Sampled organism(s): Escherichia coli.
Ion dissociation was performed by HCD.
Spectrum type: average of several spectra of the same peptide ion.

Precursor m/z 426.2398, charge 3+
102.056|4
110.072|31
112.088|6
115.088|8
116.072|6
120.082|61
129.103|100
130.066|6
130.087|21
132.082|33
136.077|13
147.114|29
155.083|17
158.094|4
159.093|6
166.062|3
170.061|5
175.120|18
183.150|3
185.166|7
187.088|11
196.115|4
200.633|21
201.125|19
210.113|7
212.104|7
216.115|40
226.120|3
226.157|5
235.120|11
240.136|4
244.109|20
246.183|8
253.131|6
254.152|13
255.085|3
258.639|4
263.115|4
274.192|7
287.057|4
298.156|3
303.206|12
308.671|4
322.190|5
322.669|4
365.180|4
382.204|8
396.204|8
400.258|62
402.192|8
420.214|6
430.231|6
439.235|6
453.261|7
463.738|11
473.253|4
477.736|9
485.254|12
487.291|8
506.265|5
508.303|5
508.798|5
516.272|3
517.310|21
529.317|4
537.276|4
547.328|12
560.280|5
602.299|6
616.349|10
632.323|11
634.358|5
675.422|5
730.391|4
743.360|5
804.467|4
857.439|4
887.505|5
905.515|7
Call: GWKTEKFPGVK [99%]
Mods: none | Theoretical neutral mass: 1275.6976 Da | Matched intensity: 58% | From protein: Uncharacterized protein YfeD (yfeD, P27238) | Protein positions: 32-42 | Residues whose order the peaks leave open: G1-W2
Fragment annotation: 129.103: y1-18, 400.258: y4, 120.082: imm(F), 216.115: a2, 147.114: y1, 200.633: y4^2+, 130.087: y1-17, 517.310: y9^2+, 244.109: b2, 155.083: internal PG, 254.152: internal PGV, 547.328: y5, 303.206: y3, 246.183: y2, 487.291: internal KTEK, 453.261: y8^2+, 905.515: y8, 602.299: b5, 430.231: b7-18^2+, 439.235: b7^2+, 159.093: imm(W), 508.798: y9-17^2+, 887.505: y8-18, 506.265: internal TEKF, 675.422: y6, 508.303: y9-18^2+, 473.253: b4, 730.391: b6, 804.467: y7, 102.056: imm(E), 516.272: b9^2+